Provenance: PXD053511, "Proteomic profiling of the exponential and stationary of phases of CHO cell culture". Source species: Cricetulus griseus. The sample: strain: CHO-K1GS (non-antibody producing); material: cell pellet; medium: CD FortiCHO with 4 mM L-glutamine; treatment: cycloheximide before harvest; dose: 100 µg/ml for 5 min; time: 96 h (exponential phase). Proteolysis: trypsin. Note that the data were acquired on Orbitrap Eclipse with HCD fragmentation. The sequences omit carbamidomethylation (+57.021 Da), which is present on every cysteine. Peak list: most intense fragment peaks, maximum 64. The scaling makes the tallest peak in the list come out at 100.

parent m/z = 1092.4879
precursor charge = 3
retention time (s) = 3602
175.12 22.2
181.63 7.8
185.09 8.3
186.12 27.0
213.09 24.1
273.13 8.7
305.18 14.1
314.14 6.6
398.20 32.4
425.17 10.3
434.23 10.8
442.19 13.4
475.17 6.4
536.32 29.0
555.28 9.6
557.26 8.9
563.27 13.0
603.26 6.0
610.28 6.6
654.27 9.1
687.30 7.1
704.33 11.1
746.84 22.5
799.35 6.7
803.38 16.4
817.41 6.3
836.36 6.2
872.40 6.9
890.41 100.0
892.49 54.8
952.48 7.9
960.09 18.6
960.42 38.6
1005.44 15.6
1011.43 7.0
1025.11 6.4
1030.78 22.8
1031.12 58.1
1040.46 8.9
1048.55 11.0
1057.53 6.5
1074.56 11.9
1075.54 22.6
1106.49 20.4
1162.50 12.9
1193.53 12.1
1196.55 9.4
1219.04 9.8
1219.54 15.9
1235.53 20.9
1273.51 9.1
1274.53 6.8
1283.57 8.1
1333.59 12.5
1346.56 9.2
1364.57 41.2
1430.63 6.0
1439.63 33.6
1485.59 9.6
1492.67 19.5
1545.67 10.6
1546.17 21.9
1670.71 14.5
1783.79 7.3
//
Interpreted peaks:
PD-CO internal 185.09
b2 186.12
PD internal 213.09
y5-H2O(2+) 273.13
y3 305.18
PDT internal 314.14
b4 398.20
PDPD internal 425.17
y4 434.23
PDTQ internal 442.19
EDTE internal 475.17
PDTQI internal 555.28
y5 563.27
b6 610.28
PDPDTQ internal 654.27
y13(2+) 746.84
y14(2+) 803.38
y8-H2O 872.40
y8 890.41
b9 952.48
y9 1005.44
y27(3+) 1030.78
y27(3+)+i 1031.12
y18(2+) 1040.46
y10 1106.49
y20(2+) 1162.50
b21(2+) 1193.53
b11 1196.55
y21(2+) 1219.04
y21(2+)+i 1219.54
y11 1235.53
b23-H2O(2+) 1283.57
y23(2+) 1333.59
y12-H2O 1346.56
y12 1364.57
y25-H2O(2+) 1430.63
y25(2+) 1439.63
y13 1492.67
y27(2+) 1545.67
y27(2+)+i 1546.17
b15 1670.71
b16 1783.79
Top candidate: GKPDPDTQIEDTEEDIKEETDPTEEESAK
How sure: 99%
PTMs: none; Elemental formula: C134H211N33O62; Calculated monoisotopic mass: 3274.4372 Da; Intensity explained: 70%; Bonds covered: 16 of 28; Protein match: BMS1, ribosome biogenesis factor (Bms1, G3HKS8); Organism: Cricetulus griseus; Order not fixed by the main ion series: G1-K2, P3-D4, P5-D6, T7-Q8, E10-D11, T12-D15, P22-E24, S27-K29